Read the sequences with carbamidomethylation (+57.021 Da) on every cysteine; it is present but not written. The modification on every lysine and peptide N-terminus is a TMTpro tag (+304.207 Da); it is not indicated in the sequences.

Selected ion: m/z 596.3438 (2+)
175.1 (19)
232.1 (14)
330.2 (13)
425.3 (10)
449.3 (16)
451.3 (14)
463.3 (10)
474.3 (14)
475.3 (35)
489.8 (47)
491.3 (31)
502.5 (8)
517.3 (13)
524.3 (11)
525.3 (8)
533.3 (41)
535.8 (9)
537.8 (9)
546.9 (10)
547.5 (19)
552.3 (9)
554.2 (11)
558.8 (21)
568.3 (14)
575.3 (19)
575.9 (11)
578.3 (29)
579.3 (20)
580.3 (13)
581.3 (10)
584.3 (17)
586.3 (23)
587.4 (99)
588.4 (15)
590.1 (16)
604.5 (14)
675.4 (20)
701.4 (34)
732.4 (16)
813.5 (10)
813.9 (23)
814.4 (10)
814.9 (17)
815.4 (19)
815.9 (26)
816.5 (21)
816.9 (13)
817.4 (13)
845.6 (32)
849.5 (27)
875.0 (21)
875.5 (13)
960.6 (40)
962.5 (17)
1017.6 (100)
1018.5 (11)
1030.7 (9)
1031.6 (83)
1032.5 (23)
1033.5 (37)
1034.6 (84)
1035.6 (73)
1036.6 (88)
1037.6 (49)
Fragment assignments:
175.1  y1 +R
517.3  y5
701.4  y7 +LA
491.3  b1 +W
604.5  b2 +L
675.4  b3 +A
732.4  b4 +G
845.6  b5 +L
1017.6  b7 +GD
330.2  y3-17
586.3  b2-18
463.3  a1
587.4  precursor-18^2
1018.5  b7 M+1
Potential peptides: {"WLAGLGDR": "98%"}
Mods: only the fixed ones | Molecular formula: C48[13C]7H87N13[15N]2O14 | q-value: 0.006

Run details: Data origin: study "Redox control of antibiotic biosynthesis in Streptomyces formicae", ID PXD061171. Organism(s): Streptomyces formicae. Peptides were generated by digestion with trypsin. Spectra were recorded on Orbitrap Eclipse using CID fragmentation. Fragments were measured at unit resolution, so match them within 0.5 m/z.